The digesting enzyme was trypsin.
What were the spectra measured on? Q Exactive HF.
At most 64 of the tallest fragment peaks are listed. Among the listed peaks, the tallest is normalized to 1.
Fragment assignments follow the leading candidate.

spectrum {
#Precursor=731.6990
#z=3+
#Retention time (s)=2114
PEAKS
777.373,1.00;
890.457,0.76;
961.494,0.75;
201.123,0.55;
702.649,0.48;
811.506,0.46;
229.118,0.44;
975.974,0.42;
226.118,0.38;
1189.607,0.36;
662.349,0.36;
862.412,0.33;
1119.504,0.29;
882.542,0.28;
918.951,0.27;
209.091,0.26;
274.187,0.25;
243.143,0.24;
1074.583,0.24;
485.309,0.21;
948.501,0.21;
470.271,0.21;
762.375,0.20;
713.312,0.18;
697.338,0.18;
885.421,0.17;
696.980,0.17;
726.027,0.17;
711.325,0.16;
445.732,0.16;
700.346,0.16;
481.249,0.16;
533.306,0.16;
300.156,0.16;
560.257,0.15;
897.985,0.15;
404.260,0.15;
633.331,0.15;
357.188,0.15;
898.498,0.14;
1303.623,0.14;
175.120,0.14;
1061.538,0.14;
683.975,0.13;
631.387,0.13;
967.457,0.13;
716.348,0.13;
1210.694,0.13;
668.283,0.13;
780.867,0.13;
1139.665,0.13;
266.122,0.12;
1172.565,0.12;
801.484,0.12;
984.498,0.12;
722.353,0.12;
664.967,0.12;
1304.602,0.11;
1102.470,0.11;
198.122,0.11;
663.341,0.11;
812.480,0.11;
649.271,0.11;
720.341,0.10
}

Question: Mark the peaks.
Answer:
mz,ion
404.260,y3
533.306,y4
662.349,y5
777.373,y6
890.457,y7
445.732,y7^2
961.494,y8
481.249,y8^2
1074.583,y9
1189.607,y10
716.348,y12^2
780.867,y13^2
862.412,y14^2
918.951,y15^2
975.974,y16^2
243.143,b2
357.188,b3
470.271,b4
633.331,b5
762.375,b6
1119.504,b9
560.257,b9^2
1303.623,b11
1172.565,y10-NH3
967.457,y16-NH3^2
226.118,b2-NH3
1102.470,b9-NH3
700.346,b12-NH3^2
726.027,parent-NH3^3

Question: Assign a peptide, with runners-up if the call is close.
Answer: NKNLYENQDLAIDEETRK
Match confidence: 0.99
Probably co-isolated: DLATGNNNGQASAVAPTKPQIK [z=3] - b2 229.118, b3 300.156, y4 485.309, y7 811.506, y8 882.542